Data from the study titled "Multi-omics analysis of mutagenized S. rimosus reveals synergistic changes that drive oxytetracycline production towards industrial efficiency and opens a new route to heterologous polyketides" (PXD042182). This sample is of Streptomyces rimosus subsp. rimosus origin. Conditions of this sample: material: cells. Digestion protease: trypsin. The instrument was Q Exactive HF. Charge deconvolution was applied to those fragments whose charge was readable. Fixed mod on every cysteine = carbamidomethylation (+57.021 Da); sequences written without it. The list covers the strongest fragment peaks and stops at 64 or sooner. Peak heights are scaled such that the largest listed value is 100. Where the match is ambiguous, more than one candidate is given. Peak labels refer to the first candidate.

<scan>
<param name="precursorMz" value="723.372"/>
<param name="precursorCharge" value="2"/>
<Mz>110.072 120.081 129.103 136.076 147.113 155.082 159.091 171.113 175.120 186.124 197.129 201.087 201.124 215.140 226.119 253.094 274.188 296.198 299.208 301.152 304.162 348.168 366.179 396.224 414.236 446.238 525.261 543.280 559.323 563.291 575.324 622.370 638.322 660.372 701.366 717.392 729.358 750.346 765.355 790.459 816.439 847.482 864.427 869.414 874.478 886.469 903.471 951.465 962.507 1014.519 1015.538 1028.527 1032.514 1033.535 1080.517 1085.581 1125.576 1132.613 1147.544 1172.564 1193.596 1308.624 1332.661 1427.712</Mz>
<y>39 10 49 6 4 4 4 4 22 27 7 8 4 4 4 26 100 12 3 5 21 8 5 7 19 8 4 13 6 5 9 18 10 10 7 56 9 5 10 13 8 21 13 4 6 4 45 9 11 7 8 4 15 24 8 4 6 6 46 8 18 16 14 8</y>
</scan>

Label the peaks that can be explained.
159.091 -> imm. W; 171.113 -> b2; 175.120 -> y1; 186.124 -> int GK; 197.129 -> int TI-H2O; 215.140 -> int TI; 274.188 -> y2; 299.208 -> b3; 301.152 -> int GKD; 396.224 -> b4-H2O; 414.236 -> b4; 446.238 -> y4; 543.280 -> b5; 559.323 -> y5; 638.322 -> y11++; 660.372 -> y6; 701.366 -> a6; 717.392 -> y7; 729.358 -> b6; 869.414 -> b8-H2O; 903.471 -> y8; 1032.514 -> y9; 1147.544 -> y10; 1172.564 -> b11; 1332.661 -> y12

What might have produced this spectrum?
LGKDEWGTIGDVR 0.99

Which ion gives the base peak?
m/z 274.188 corresponds to y2, i.e. the last 2 residues (VR), charge 1+.

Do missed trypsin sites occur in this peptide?
Missed sites: 1, after K3.

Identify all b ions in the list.
b2, b3, b4, b5, b6 and b11.

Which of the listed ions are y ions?
y1, y2, y4, y5, y6, y7, y8, y9, y10, y11 and y12.